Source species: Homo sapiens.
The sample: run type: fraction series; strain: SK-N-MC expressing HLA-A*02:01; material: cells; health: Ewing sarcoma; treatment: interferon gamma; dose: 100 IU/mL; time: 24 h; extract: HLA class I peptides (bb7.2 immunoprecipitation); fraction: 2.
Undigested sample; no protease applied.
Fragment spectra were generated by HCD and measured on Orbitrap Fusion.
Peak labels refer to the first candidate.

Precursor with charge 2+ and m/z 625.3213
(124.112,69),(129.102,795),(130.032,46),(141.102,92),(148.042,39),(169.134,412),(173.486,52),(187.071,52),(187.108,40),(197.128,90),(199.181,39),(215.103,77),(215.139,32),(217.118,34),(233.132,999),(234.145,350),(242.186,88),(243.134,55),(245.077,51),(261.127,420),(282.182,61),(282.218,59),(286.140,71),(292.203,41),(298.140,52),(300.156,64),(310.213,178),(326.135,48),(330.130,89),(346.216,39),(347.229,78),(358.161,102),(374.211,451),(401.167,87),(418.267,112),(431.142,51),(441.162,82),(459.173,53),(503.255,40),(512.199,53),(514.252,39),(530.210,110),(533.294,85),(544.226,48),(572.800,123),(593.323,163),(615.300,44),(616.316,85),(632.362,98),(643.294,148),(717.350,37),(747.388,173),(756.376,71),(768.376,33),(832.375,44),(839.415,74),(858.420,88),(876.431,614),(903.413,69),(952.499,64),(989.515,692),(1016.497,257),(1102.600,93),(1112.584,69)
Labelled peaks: 187.071 (DA internal) | 187.108 (DV-CO internal) | 197.128 (b2-CH4SO) | 215.103 (DV internal) | 215.139 (IE-CO internal) | 217.118 (y2-NH3) | 233.132 (a2) | 234.145 (y2) | 242.186 (LK internal) | 243.134 (IE internal) | 245.077 (ED internal) | 261.127 (b2) | 286.140 (VDA internal) | 300.156 (DAL internal) | 310.213 (b3-CH4SO) | 330.130 (DVD internal) | 346.216 (a3) | 347.229 (y3) | 358.161 (IED internal) | 374.211 (b3) | 401.167 (DVDA internal) | 418.267 (y4) | 459.173 (EDVD internal) | 503.255 (b4) | 533.294 (y5) | 572.800 (b10(2+)) | 593.323 (prec-CH4SO(2+)) | 616.316 (prec-H2O(2+)) | 632.362 (y6) | 717.350 (b6) | 747.388 (y7) | 768.376 (b7-CH4SO) | 832.375 (b7) | 839.415 (b8-CH4SO) | 858.420 (y8-H2O) | 876.431 (y8) | 903.413 (b8) | 952.499 (b9-CH4SO) | 989.515 (y9) | 1016.497 (b9) | 1102.600 (y10)
Sequence: M(ox)LIEDVDALKS (0.99)
Elemental formula: C53H92N12O20S; Mass error: +0.7 ppm; Intensity explained: 72%; Bonds covered: 10 of 10; Protein match: RNA-binding protein 27 (RBM27, Q9P2N5); Organism: Homo sapiens